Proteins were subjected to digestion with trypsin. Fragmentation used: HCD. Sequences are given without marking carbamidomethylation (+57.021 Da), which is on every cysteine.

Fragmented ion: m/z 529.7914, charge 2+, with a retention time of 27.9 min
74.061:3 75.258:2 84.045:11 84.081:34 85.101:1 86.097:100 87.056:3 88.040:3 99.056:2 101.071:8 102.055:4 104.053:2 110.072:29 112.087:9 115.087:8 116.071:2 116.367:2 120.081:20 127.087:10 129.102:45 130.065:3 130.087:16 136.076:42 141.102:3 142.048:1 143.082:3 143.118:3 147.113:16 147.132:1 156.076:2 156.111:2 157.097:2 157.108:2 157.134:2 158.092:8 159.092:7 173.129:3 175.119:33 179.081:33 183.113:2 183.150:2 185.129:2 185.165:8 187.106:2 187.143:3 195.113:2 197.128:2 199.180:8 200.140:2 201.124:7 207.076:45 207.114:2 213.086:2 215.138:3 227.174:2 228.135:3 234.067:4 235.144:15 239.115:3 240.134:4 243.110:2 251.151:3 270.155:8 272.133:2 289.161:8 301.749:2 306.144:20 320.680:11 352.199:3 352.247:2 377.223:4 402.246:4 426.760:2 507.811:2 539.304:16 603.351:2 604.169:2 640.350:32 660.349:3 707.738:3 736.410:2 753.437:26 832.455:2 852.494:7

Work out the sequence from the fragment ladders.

The 2+ precursor ion, m/z 529.7914, has neutral mass 1057.568 Da.

For the y series, read from the C-terminus and start from water plus a proton (19.018):
y1 175.119: +156.101 = R
y2 289.161: +114.042 = N
y3 402.246: +113.085 = L/I
y4 539.304: +137.058 = H
y5 640.350: +101.046 = T
y6 753.437: +113.087 = L/I
From the final y ion to the full peptide (MH+): 305.14 = an unread stretch

In the b series, reading runs from the N-terminus and begins at a proton (1.007):
b1 207.076: +206.069 = Y with the terminal +43.01
b2 306.144: +99.068 = V

(carb)-YVITHLNR matches; calculated mass 1057.567 Da. The mass differences alone cannot distinguish L from I.

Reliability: confident
Assignments: 175.119 -> y1, 289.161 -> y2, 402.246 -> y3, 539.304 -> y4, 270.155 -> y4++, 640.350 -> y5, 320.680 -> y5++, 753.437 -> y6, 377.223 -> y6++, 426.760 -> y7++, 207.076 -> b1, 306.144 -> b2, 157.108 -> y1-H2O, 158.092 -> y1-NH3, 272.133 -> y2-NH3, 736.410 -> y6-NH3, 179.081 -> a1, 187.143 -> int. IT-CO, 197.128 -> int. IT-H2O, 200.140 -> int. LN-CO, 215.138 -> int. IT, 228.135 -> int. LN, 239.115 -> int. TH, 251.151 -> int. HL, 352.199 -> int. ITH, 74.061 -> Imm-T, 86.097 -> Imm-L/I, 87.056 -> Imm-N, 110.072 -> Imm-H, 112.087 -> Imm-R-NH3, 136.076 -> Imm-Y